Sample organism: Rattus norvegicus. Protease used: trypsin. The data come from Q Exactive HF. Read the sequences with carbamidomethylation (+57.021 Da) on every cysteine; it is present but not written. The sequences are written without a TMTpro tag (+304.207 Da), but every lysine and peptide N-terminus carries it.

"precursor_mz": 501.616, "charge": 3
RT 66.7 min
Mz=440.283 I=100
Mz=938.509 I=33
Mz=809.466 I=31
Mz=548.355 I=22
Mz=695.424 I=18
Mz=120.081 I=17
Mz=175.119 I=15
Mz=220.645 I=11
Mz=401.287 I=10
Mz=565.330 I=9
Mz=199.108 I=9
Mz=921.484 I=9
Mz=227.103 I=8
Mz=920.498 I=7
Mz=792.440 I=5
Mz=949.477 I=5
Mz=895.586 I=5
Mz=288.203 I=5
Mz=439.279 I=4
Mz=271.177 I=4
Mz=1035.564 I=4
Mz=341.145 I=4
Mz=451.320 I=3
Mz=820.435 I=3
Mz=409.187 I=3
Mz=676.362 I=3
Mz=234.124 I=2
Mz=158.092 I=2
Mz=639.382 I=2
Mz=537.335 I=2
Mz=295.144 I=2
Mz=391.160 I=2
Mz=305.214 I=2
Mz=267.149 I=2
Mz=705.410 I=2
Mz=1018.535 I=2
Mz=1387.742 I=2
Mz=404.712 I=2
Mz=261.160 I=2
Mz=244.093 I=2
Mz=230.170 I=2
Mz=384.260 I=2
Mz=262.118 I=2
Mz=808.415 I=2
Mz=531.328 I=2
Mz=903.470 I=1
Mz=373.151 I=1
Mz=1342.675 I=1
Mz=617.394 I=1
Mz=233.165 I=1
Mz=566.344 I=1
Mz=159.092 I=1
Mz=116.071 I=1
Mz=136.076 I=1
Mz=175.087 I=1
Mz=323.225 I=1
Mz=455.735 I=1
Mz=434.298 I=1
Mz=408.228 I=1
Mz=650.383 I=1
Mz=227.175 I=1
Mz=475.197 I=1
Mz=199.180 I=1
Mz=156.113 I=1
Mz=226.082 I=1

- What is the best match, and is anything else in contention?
  1. YPENFFLLR - secure

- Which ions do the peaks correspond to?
  - 120.081: immonium F
- 136.076: immonium Y
- 158.092: y1-17
- 175.119: y1
- 199.108: int. PE-28
- 199.180: int. LL-28
- 226.082: int. EN-18
- 227.103: int. PE
- 227.175: int. LL
- 233.165: int. FL-28
- 234.124: int. NF-28
- 244.093: int. EN
- 261.160: int. FL
- 262.118: int. NF
- 267.149: int. FF-28
- 271.177: y2-17
- 288.203: y2
- 295.144: int. FF
- 305.214: tag ion
- 341.145: int. PEN
- 373.151: int. ENF-18
- 384.260: y3-17
- 391.160: int. ENF
- 401.287: y3
- 408.228: int. FFL
- 409.187: int. NFF
- 440.283: a1
- 531.328: y4-17
- 537.335: a2
- 548.355: y4
- 565.330: b2
- 676.362: b3-18
- 695.424: y5
- 792.440: y6-17
- 808.415: b4
- 809.466: y6
- 920.498: y7-18
- 921.484: y7-17
- 938.509: y7
- 1018.535: y8-17
- 1035.564: y8

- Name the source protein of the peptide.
  Serine/threonine-protein phosphatase PP1-alpha catalytic subunit (Ppp1ca, P62138), residues 114 to 122 (shared; other genes: 4).

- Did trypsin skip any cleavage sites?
  There are none.

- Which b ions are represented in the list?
  b2 and b4.